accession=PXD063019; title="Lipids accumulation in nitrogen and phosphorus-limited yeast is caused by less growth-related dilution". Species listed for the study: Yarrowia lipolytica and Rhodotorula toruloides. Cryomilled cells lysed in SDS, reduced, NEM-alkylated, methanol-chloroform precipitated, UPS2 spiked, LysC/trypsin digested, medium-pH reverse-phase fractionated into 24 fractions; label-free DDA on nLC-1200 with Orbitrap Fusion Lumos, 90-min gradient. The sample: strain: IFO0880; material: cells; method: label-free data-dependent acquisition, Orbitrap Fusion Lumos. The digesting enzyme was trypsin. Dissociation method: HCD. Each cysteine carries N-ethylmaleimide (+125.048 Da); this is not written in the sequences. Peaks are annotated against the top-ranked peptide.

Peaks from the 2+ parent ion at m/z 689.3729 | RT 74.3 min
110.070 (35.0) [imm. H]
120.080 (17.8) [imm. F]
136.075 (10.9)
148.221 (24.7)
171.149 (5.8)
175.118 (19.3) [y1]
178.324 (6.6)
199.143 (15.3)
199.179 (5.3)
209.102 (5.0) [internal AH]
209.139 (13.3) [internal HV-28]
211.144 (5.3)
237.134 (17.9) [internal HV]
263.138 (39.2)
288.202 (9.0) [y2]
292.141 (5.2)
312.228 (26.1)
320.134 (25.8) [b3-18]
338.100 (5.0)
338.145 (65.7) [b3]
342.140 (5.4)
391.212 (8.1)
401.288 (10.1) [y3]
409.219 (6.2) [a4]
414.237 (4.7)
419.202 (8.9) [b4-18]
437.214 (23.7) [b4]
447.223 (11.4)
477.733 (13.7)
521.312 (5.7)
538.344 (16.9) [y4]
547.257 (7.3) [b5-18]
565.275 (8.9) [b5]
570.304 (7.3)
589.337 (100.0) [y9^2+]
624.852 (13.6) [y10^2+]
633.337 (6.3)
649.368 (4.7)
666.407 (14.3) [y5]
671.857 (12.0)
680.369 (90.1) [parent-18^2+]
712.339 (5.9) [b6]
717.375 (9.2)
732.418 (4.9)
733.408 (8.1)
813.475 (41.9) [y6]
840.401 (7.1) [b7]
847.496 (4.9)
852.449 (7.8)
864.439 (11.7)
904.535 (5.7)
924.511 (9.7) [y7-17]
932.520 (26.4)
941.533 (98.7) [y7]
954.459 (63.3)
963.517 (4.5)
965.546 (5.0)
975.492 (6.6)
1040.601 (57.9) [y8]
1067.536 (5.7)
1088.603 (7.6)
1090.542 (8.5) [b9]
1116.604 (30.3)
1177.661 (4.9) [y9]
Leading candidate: EAHVQFQHILR
Match probability: 99%
Runners-up: none close
Modified residues: none; Chemical formula: C62H96N20O16; Precursor mass error: -0.1 ppm; Share of listed intensity explained: 63%; Bond coverage: 10 of 10; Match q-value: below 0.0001; Organism: Rhodotorula toruloides; Cleavage: one end was not made by the enzyme; Residues whose order the peaks leave open: none